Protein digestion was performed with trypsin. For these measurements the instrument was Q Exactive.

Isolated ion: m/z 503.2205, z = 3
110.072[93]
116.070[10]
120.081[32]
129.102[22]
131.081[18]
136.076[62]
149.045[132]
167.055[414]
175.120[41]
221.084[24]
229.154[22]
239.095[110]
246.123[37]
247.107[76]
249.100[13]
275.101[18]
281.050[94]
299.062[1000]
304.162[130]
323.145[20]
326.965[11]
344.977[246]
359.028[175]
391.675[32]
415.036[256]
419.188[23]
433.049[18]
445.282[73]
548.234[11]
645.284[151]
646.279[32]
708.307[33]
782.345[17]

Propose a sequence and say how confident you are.
QYGTFEHPEDER (confidence 0.99)

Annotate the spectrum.
645.284 y5, 304.162 y2, 110.072 imm H, 136.076 imm Y, 175.120 y1, 708.307 b6-H2O, 391.675 y6^2+, 120.081 imm F, 419.188 y3, 323.145 y5^2+, 275.101 b2-NH3, 782.345 y6, 548.234 y4

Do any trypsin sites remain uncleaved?
No missed cleavages.

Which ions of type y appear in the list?
y1, y2, y3, y4, y5 and y6.

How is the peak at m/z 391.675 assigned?
m/z 391.675 is assigned as y6^2+, that is, the last 6 residues (HPEDER), charge 2+.